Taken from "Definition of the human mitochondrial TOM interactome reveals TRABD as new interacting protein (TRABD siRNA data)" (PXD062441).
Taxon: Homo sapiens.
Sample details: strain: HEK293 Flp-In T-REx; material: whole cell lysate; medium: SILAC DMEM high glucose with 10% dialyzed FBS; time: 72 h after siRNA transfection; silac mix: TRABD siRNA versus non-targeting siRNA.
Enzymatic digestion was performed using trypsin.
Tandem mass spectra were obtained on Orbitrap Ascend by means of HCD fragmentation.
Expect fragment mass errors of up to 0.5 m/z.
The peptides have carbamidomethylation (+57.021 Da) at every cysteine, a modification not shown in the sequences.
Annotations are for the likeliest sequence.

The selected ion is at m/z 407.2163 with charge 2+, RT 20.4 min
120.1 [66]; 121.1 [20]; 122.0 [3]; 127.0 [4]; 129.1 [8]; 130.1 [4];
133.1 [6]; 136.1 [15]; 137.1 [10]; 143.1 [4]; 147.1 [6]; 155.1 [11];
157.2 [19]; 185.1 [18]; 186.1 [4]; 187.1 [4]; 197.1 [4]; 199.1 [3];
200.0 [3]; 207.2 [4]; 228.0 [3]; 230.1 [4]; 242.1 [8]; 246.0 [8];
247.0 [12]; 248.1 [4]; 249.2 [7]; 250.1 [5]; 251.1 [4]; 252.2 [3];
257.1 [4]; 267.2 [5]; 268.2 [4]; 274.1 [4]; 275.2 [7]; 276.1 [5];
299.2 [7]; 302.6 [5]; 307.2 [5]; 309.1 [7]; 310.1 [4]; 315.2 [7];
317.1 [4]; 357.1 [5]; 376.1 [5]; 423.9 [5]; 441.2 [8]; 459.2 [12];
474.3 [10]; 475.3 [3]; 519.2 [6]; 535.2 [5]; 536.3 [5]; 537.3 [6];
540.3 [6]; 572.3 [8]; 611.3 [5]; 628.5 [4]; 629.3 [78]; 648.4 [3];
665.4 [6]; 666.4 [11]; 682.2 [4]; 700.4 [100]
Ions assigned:
m/z 299.2: y2
m/z 459.2: y3
m/z 572.3: y4
m/z 629.3: y5
m/z 700.4: y6
m/z 242.1: b3
m/z 441.2: y3-H2O
m/z 157.2: a2
m/z 185.1: y1 or b2
Peptide: IAGLCNR[+10.0083] (confident, 99%)
Formula: C26[13C]6H58N8[15N]4O10S
Monoisotopic mass: 812.4202 Da
Explained intensity: 40%
Backbone bonds with an ion: 5 of 6
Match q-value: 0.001
Measured neutral mass: 812.418 Da